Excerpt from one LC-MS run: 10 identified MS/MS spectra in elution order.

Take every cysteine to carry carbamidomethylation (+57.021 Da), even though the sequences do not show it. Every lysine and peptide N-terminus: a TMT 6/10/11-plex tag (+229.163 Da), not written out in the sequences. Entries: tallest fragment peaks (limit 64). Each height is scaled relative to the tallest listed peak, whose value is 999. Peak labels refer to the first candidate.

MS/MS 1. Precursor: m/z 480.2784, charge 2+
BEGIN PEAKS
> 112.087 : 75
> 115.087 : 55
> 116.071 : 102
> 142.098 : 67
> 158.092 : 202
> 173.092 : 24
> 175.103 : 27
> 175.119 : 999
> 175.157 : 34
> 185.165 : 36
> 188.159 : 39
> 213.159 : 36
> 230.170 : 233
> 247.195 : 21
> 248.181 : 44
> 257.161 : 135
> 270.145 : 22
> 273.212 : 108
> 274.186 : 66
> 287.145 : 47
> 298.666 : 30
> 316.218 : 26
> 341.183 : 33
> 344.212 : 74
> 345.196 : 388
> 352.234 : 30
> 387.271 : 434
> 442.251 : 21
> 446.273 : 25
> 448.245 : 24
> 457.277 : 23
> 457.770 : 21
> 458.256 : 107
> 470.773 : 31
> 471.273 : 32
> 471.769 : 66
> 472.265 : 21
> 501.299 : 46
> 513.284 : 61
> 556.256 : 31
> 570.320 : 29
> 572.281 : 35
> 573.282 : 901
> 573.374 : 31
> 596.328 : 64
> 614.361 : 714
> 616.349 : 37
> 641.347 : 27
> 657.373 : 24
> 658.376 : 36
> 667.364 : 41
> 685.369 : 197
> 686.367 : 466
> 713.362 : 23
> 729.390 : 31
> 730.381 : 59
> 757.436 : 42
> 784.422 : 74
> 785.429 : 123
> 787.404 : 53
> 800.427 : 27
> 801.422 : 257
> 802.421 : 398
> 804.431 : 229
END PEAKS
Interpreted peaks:
y1 +R 175.119
y2 +V 274.186
y4 +TA 446.273
y6 +PA 614.361
b1 +D 345.196
b2 +P 442.251
b3 +A 513.284
b5 +TA 685.369
y1-17 158.092
y2-17 257.161
b4-18 596.328
b5-18 667.364
a5 657.373
precursor-18^2 470.773
int(PAT) 270.145
int(PATA) 341.183
immonium R-17 112.087
whole tag 230.170
precursor-18^2 isotope 471.273
a5 isotope 658.376
b5 isotope 686.367
Ranking: {"DPATAVR as its M+1 isotope": 0.90}
Share of listed intensity explained: 49%; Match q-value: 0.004; Source protein: Ribosome biogenesis protein NOP53 (GLTSCR2, A0A8V0Y4X1)

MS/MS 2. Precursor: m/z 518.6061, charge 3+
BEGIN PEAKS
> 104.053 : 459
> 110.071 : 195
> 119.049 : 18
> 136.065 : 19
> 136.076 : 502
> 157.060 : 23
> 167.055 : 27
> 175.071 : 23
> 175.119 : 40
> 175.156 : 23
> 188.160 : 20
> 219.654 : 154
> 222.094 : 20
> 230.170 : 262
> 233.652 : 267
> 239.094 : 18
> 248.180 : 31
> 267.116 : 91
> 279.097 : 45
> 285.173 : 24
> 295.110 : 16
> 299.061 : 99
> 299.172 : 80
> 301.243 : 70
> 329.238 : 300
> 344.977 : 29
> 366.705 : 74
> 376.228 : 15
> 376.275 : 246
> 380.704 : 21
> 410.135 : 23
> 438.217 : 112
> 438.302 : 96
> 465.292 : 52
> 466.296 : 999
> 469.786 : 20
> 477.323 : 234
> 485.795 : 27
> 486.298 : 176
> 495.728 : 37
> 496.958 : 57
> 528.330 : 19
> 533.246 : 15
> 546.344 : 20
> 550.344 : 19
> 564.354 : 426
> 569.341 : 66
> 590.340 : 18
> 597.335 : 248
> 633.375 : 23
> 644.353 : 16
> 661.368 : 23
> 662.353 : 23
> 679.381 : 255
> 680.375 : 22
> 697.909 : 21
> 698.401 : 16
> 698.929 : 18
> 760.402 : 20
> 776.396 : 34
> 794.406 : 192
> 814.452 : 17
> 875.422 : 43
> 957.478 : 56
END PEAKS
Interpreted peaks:
y1 +K 376.275
y2 +T 477.323
y3 +S 564.354
y4 +N(deam) 679.381
y5 +D 794.406
y6 +Y 957.478
b1 +V 329.238
b2 +H 466.296
b2^2 233.652
b3 +M 597.335
b3^2 299.172
b4 +Y 760.402
b4^2 380.704
b5 +D 875.422
b5^2 438.217
b6^2 +N(deam) 495.728
y3-18 546.344
y4-18 661.368
y4-17 662.353
y5-18 776.396
a1 301.243
a2 438.302
a3 569.341
int(MY-28) 267.116
int(YD) 279.097
int(MY) 295.110
int(MYD) 410.135
immonium M 104.053
immonium H 110.071
immonium Y 136.076
whole tag 230.170
Ranking: {"VHMYDN(deam)STK": 0.99}
Share of listed intensity explained: 82%; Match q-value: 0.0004; Source protein: Amyloid beta A4 precursor protein-binding family B member 1-interacting protein (APBB1IP, Q5ZL23)

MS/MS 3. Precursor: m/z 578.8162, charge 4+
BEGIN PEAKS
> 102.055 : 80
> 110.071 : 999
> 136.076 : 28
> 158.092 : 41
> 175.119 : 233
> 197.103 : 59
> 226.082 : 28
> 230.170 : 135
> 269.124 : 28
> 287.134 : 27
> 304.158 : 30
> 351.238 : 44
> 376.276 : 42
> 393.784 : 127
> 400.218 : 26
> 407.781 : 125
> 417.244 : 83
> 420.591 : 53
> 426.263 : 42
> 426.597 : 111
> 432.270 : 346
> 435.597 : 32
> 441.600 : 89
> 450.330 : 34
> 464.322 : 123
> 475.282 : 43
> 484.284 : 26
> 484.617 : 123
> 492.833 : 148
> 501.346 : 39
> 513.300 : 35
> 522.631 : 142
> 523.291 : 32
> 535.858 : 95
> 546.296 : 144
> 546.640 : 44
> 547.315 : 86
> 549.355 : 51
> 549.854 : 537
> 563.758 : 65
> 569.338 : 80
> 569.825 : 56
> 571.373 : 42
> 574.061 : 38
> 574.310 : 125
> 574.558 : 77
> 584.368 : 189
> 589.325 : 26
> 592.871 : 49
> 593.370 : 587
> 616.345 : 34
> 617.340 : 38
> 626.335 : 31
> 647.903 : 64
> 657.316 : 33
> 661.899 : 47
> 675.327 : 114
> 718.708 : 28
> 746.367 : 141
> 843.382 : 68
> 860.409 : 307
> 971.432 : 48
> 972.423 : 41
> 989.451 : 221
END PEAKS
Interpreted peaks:
y1 +R 175.119
y2 +E 304.158
y3 +L 417.244
y5 +EE 675.327
y6 +A 746.367
y7 +N 860.409
y8 +E 989.451
y9^2 +H 563.758
b2^2 +KN 351.238
b3^2 +I 407.781
b4^2 +L 464.322
b5^2 +G 492.833
b6^2 +N 549.854
b7^2 +S 593.370
b8^2 +H 661.899
b8^3 441.600
b9^3 +E 484.617
b10^3 +N 522.631
b12^3 +AE 589.325
y1-17 158.092
y2-17 287.134
y3-17 400.218
y5-18 657.316
y7-17 843.382
y8-17 972.423
b7-18^2 584.368
precursor-18^4 574.061
precursor-17^4 574.310
immonium E 102.055
immonium H 110.071
whole tag 230.170
precursor-17^4 isotope 574.558
Ranking: {"KNILGNSHENAEELER as its M+1 isotope": 0.99}
Share of listed intensity explained: 72%; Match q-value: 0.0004; Source protein: Serine/threonine-protein phosphatase 6 regulatory ankyrin repeat subunit B (ANKRD44, Q5F478)

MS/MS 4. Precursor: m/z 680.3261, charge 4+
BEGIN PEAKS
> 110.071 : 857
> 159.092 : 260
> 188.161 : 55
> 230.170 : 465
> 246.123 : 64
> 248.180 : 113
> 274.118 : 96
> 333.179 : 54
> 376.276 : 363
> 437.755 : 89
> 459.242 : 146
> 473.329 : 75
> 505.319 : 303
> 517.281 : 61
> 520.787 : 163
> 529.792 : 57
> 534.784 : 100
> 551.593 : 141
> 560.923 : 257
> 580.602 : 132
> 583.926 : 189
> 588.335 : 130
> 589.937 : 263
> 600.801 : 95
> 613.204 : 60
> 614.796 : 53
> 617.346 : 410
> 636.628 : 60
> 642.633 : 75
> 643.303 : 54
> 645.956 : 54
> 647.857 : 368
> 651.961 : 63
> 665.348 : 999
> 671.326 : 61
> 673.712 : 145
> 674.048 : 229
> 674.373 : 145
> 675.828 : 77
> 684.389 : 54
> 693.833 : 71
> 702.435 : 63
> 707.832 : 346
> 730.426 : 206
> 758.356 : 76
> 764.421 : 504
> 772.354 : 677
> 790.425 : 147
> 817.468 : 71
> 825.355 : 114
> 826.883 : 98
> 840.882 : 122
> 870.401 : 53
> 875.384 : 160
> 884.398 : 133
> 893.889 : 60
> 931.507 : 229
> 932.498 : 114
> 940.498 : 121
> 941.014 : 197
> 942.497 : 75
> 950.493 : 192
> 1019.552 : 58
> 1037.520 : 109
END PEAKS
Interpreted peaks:
y1 +K 376.276
y2 +E 505.319
y3 +C 665.348
y3^2 333.179
y4 +V 764.421
y5 +W 950.493
y6 +S 1037.520
y11^2 825.355
y12^2 +H 893.889
b5 617.346
b6 +L 730.426
b7 +S 817.468
b9 +GG 931.507
b10^2 +H 534.784
b11^2 +C 614.796
b12^2 +G 643.303
b13^2 +E 707.832
b14^2 +E 772.354
b15^2 +H 840.882
b15^3 560.923
b16^2 +S 884.398
b16^3 589.937
b17^3 +W 651.961
y5-18 932.498
b16-18^2 875.384
a6 702.435
precursor-17^4 675.828
int(SW-28) 246.123
int(SW) 274.118
immonium H 110.071
immonium W 159.092
whole tag 230.170
Ranking: {"VSGSGLSGGHCGEEHSWVCEK as its M+1 isotope": 0.99}
Share of listed intensity explained: 69%; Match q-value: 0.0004; Source protein: C-type lectin domain containing 5A (CLEC5A, R4GKZ9)

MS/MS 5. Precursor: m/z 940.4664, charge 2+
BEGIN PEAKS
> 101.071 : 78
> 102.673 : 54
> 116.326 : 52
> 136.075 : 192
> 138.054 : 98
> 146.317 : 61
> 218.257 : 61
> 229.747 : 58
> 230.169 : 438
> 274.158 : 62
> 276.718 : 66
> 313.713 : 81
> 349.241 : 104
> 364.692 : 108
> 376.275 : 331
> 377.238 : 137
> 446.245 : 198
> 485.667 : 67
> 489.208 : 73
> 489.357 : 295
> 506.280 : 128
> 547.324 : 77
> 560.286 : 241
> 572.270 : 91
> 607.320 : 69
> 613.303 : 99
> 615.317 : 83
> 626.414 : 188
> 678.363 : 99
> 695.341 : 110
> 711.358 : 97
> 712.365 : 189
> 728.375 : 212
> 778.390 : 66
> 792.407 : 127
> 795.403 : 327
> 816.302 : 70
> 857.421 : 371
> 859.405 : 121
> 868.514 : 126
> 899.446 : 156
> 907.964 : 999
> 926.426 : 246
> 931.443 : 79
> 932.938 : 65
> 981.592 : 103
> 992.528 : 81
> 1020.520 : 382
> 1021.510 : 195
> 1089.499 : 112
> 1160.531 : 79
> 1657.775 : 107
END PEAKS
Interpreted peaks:
y6 615.317
y7 +P 712.365
y8 +M(ox) 859.405
b1 +F 377.238
b2 +E 506.280
b3 +T 607.320
b4 +A 678.363
b5 +N 792.407
b7 +LD 1020.520
y7-17 695.341
y8-64 795.403
a1 349.241
precursor-64^2 907.964
precursor-17^2 931.443
whole tag 230.169
Ranking: {"FETANLDM(ox)PPANASR as its M+1 isotope": 0.95}
Share of listed intensity explained: 42%; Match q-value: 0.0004

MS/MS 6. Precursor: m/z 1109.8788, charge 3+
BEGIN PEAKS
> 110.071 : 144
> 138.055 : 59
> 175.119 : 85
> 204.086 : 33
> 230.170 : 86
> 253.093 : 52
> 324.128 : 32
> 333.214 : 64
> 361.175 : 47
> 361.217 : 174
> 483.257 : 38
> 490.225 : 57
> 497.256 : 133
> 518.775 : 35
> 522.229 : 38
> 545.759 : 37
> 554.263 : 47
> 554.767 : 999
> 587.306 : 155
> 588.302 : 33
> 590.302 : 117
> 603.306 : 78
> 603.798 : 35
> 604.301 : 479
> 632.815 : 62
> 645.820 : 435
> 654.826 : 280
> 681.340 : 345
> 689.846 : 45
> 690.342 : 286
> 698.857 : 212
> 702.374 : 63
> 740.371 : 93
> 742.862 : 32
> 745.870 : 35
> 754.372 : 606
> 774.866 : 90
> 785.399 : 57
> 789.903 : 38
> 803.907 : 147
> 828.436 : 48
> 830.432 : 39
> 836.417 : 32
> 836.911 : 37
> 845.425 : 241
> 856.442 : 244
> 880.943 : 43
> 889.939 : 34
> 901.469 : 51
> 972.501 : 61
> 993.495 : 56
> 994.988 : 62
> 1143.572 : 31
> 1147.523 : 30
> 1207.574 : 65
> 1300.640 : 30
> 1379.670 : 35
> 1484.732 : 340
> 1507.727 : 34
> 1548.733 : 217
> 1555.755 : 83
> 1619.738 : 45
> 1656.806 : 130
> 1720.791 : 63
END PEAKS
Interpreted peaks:
y1 +R 175.119
y4 +EGE 490.225
y5 +L 603.306
y6 +V 702.374
y7 +Q 830.432
y8 +A 901.469
y9 +A 972.501
y11^2 +SM(ox) 603.798
y15 1548.733
y15^2 774.866
y16 +A 1619.738
y17 +T 1720.791
b1 +M 361.217
b3 +PE 587.306
b5 +PT 785.399
b6 +A 856.442
b7 +H 993.495
b7^2 497.256
b8^2 +D 554.767
b9^2 +V 604.301
b10^2 +T 654.826
b11 +A 1379.670
b11^2 690.342
b12 +Q 1507.727
b12^2 754.372
b13^2 +V 803.907
b15^2 +TA 889.939
y13-64 1300.640
y15-64 1484.732
y17-64 1656.806
b8-18^2 545.759
b10-18^2 645.820
b11-18^2 681.340
b12-17^2 745.870
b14-18^2 845.425
b15-18^2 880.943
a1 333.214
int(HD) 253.093
int(AHD) 324.128
int(PTAHD) 522.229
immonium H 110.071
whole tag 230.170
Ranking: {"MPEPTAHDVTAQVTAPSGTSM(ox)AAQVLEGER as its M+1 isotope": 0.90, "MPEPTAHDVTAQVTAP(ox)SGTSMAAQVLEGER as its M+1 isotope": 0.05}
Share of listed intensity explained: 84%; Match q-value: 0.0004

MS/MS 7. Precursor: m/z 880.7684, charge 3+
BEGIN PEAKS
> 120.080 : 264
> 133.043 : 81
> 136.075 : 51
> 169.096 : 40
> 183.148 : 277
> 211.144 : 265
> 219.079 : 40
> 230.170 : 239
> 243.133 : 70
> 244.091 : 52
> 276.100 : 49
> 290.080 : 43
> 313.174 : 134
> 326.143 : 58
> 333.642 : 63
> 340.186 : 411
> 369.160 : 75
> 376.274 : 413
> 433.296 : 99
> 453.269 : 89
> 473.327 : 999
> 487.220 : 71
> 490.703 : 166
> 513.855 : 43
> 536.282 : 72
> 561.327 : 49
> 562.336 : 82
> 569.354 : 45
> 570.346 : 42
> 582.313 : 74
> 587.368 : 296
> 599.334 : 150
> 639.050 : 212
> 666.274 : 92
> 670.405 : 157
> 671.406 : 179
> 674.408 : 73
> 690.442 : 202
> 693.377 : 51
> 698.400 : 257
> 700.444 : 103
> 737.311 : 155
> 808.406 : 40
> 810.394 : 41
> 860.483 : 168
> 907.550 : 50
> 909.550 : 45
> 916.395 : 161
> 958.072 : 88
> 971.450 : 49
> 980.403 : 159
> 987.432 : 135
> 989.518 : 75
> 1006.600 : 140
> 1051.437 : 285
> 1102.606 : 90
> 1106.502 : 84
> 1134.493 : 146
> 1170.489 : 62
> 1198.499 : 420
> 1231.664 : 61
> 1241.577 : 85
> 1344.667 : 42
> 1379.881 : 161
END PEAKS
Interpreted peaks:
y1 +K 376.274
y2 +P 473.327
y3 +N 587.368
y4 +I 700.444
y5 +C 860.483
y6 +E 989.518
y7 +L 1102.606
y8 +E 1231.664
b3 +M(ox)CE 666.274
b4 +A 737.311
b6 +QD 980.403
b7 +A 1051.437
b8 +F 1198.499
y3-18 569.354
y3-17 570.346
b6-64 916.395
b7-64 987.432
int(PL-28) 183.148
int(PL) 211.144
int(LE) 243.133
int(QD) 244.091
int(CE) 290.080
int(PLE) 340.186
int(PLEL) 453.269
int(PLELE) 582.313
immonium F 120.080
immonium C(cam) 133.043
whole tag 230.170
Ranking: {"M(ox)CEAQDAFPLELECINPK as its M+1 isotope": 0.99}
Share of listed intensity explained: 62%; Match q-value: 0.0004

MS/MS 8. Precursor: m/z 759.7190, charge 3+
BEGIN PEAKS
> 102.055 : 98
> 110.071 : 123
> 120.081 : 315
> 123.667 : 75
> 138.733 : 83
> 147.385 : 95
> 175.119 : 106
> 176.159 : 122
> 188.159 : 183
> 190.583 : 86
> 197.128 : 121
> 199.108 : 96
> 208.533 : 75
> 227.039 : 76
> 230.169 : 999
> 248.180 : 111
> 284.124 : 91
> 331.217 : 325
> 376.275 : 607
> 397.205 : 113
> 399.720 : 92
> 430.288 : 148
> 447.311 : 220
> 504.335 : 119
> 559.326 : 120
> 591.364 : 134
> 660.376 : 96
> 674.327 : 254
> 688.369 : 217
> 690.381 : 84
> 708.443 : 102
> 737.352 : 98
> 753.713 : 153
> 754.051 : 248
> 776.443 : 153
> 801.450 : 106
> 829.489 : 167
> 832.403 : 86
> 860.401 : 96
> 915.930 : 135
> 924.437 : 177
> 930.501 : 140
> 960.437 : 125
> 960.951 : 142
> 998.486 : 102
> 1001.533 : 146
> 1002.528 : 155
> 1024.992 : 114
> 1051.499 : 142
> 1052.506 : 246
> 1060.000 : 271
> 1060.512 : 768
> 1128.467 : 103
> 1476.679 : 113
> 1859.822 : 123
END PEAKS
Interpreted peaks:
y1 +K 376.275
y2 +A 447.311
y4 +GS 591.364
y6 +GQ 776.443
y11^2 674.327
y12 +E 1476.679
y15^2 +EEI 924.437
b1 +T 331.217
b2 +V 430.288
b3 +E 559.326
b4 +E 688.369
b5 +I 801.450
b6 +E 930.501
b7 +A 1001.533
a4 660.376
precursor-18^3 753.713
immonium E 102.055
immonium F 120.081
whole tag 230.169
precursor-18^3 isotope 754.051
b7 isotope 1002.528
Ranking: {"TVEEIEAFMAEGQGSAK with a sodium ion in place of a proton (+21.982 Da); the site is not settled": 0.90}

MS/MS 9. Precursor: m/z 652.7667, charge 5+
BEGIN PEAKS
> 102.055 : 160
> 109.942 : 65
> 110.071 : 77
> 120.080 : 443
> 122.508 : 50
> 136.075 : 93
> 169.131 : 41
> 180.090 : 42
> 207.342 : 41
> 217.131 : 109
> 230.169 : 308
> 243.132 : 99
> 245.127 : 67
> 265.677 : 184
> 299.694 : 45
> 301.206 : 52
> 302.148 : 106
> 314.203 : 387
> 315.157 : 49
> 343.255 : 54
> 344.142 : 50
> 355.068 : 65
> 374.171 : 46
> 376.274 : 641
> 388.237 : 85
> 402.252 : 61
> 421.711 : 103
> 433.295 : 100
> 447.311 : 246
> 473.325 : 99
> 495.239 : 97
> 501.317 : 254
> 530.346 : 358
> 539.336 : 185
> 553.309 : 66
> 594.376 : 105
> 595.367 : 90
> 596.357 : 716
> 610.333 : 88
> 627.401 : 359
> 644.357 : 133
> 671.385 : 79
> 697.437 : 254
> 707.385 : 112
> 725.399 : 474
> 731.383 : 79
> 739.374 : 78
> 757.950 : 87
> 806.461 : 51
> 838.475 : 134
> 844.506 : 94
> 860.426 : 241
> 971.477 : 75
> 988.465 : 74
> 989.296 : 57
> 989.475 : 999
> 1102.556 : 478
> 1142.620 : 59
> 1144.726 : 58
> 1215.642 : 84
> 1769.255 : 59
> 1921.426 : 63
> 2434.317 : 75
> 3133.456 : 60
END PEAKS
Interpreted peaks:
y1 +K 376.274
y2 +G 433.295
y3 +P 530.346
y3^2 265.677
y4 +P 627.401
y4^2 314.203
b1 +A 301.206
b2 +S 388.237
b3 +I 501.317
b5 +PV 697.437
b6 +F 844.506
b10^2 757.950
a3 473.325
int(PFG) 302.148
int(PFE) 374.171
int(PDTK) 671.385
immonium E 102.055
immonium F 120.080
whole tag 230.169
Ranking: {"ASIPVFPDTKPFEATEPFGAAPPGK as its M+1 isotope": 0.90}
Share of listed intensity explained: 40%; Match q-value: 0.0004; Source protein: Histone-lysine N-methyltransferase 2D (KMT2D, A0A8V0ZTY1)

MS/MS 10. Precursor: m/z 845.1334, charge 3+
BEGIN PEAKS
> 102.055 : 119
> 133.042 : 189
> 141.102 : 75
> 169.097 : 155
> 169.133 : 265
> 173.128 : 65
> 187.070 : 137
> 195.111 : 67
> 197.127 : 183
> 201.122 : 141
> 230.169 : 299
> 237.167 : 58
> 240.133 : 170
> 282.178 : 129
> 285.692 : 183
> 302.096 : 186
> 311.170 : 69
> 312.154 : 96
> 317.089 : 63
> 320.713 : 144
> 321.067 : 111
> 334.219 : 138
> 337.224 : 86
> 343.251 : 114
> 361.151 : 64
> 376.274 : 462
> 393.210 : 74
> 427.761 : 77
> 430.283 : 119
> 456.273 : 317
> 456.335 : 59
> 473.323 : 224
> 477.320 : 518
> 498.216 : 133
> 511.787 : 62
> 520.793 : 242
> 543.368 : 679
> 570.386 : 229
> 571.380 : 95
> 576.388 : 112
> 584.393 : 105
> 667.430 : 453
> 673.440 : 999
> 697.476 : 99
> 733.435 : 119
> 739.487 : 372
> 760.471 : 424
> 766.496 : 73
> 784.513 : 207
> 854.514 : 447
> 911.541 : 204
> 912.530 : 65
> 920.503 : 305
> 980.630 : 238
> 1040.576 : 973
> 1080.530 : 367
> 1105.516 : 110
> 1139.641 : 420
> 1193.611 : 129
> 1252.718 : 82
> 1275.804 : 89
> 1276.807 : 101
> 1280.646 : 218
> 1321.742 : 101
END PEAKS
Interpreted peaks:
y1 +K 376.274
y2 +T 477.320
y3 +V 576.388
y4 +P 673.440
y4^2 337.224
y5 +S 760.471
y6 +C 920.503
y7 +C 1080.530
y8 +L 1193.611
y9 +S 1280.646
b1 +L 343.251
b2 +S 430.283
b3 +L 543.368
b5 +PV 739.487
b6 +D 854.514
b7 +G 911.541
b8 +E 1040.576
b9 +V 1139.641
b10 +I 1252.718
b11-18 1321.742
int(PV-28) 169.133
int(SL-28) 173.128
int(GE) 187.070
int(PV) 197.127
int(SL) 201.122
int(DGE) 302.096
int(PVD) 312.154
int(CC) 321.067
int(SLC) 361.151
int(PVDGE) 498.216
immonium E 102.055
immonium C(cam) 133.042
whole tag 230.169
Ranking: {"LSLPVDGEVISLCCSPVTK as its M+1 isotope": 0.99}
Share of listed intensity explained: 68%; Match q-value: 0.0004; Source protein: Elongator complex protein 1 (IKBKAP, A0A8V0Y4F4)

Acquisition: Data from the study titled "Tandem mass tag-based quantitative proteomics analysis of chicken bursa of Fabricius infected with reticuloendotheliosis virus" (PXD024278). The material is from Gallus gallus. Sample conditions: strain: specific-pathogen-free chicken; material: bursa of Fabricius; fraction: 8. Proteins were digested with trypsin. These are HCD spectra acquired on Q Exactive Plus.